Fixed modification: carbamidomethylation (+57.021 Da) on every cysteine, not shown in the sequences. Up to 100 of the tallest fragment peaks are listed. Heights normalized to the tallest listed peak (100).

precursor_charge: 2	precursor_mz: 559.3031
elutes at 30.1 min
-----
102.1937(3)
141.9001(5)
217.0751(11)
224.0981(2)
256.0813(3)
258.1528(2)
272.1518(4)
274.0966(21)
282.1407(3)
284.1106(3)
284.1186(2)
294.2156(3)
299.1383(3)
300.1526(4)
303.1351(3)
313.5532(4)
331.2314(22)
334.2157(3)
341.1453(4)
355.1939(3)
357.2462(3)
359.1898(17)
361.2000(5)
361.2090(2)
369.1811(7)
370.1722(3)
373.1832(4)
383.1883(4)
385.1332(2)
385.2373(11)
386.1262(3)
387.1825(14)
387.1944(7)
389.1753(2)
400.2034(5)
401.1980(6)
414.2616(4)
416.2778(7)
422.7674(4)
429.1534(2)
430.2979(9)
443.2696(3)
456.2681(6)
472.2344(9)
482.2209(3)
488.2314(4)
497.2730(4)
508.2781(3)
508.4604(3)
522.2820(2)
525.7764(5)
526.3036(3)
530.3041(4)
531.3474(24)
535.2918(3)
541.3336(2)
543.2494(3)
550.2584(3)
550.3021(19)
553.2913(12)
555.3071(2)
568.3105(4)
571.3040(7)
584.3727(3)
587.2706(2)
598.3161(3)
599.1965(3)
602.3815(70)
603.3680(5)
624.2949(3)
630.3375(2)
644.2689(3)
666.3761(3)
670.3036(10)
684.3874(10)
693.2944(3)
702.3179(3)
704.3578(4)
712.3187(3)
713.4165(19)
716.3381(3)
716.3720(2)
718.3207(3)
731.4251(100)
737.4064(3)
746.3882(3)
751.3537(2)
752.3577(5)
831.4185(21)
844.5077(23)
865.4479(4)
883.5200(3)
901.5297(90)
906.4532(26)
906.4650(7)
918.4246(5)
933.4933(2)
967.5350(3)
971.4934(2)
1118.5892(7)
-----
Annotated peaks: {"331.23": "y3 +LAK", "430.30": "y4 +V", "531.35": "y5 +T", "602.38": "y6 +A", "731.43": "y7 +E", "844.51": "y8 +L", "901.53": "y9 +G", "274.10": "b3 +SEG", "387.18": "b4 +L", "587.27": "b6 +EA", "971.49": "b10", "584.37": "y6-18", "713.42": "y7-18", "883.52": "y9-18", "670.30": "b7-18", "359.19": "a4", "550.30": "parent-18(2+)", "282.14": "internal-EGL-18", "300.15": "internal-EGL", "401.20": "internal-EATV"}
Candidate: SEGLEATVLAK (secure)
Formula: C48H84N12O18 | Theoretical neutral mass: 1116.6027 Da | Intensity explained: 56% | Bonds covered: 8 of 10 | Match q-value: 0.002 | Precursor neutral mass: 1116.592 Da

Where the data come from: Digestion was done with trypsin.